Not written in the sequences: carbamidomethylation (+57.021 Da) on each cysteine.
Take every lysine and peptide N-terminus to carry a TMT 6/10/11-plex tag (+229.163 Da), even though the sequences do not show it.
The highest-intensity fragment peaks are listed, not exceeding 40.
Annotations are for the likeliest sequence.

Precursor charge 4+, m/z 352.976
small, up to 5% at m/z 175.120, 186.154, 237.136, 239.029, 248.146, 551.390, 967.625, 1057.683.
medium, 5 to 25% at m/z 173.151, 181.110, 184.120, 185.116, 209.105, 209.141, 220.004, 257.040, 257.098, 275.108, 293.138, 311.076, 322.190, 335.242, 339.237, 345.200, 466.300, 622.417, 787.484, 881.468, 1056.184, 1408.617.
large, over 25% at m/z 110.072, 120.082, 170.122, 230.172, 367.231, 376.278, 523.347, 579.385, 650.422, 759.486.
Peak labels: 110.072 imm(H), 120.082 imm(F), 181.110 internal AH-CO, 184.120 b(1)++, 209.105 internal AH, 209.141 internal HV-CO, 230.172 whole tag, 237.136 internal HV, 322.190 internal LAH, 339.237 a(1), 367.231 b(1), 376.278 y(1), 466.300 b(2), 523.347 y(2), 551.390 a(3), 579.385 b(3), 622.417 y(3), 650.422 b(4), 759.486 a(5), 787.484 b(5)
Assignment: HVLAHVFK
Certainty: high, 99%
Mods: only the fixed ones
Calculated monoisotopic mass: 1407.8756 Da
Bonds covered: 7 of 7
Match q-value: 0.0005
Protein's organism: Cupriavidus necator
Order not fixed by the main ion series: none

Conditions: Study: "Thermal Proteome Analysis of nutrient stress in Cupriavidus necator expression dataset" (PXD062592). The material is from Cupriavidus necator H16. Recorded for this sample: strain: H16; material: cells. The peptides result from digestion with trypsin. Instrument for these spectra: Q Exactive. The peak lists were processed by MaxQuant, which moves fragments of known charge to their 1+ m/z.